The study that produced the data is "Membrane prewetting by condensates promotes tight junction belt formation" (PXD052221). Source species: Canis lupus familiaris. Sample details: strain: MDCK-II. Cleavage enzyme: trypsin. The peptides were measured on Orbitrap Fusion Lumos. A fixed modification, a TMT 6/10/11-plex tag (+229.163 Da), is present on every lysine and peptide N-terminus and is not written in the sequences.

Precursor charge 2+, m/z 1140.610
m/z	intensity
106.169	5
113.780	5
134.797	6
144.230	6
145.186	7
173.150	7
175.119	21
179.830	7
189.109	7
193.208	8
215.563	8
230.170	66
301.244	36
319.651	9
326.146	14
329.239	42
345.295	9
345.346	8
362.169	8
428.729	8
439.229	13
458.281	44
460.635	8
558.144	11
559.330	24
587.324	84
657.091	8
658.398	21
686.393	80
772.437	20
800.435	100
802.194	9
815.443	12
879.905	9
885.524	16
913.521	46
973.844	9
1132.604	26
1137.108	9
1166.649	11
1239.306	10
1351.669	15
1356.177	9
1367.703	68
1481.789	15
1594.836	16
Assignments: y1 +R (175.119); y7 (815.443); y12 (1367.703); b1 +V (329.239); b2 +E (458.281); b3 +E (587.324); b4 +V (686.393); b5 +N (800.435); b6 +L (913.521); b12 (1594.836); a1 (301.244); a3 (559.330); a4 (658.398); a5 (772.437); a6 (885.524); int. PNN (326.146); int. NLPN (439.229); whole tag (230.170)
Putative peptide: VEEVNLPNNINEGQVQVR
Reliability: high, 99%
Lower-ranked matches: none in contention
Elemental formula: C94[13C]4H163N28[15N]O33 | Monoisotopic mass: 2279.2073 Da | Share of listed intensity explained: 74% | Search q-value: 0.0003 | Residues the ladder does not order: P7-N11, G13-V17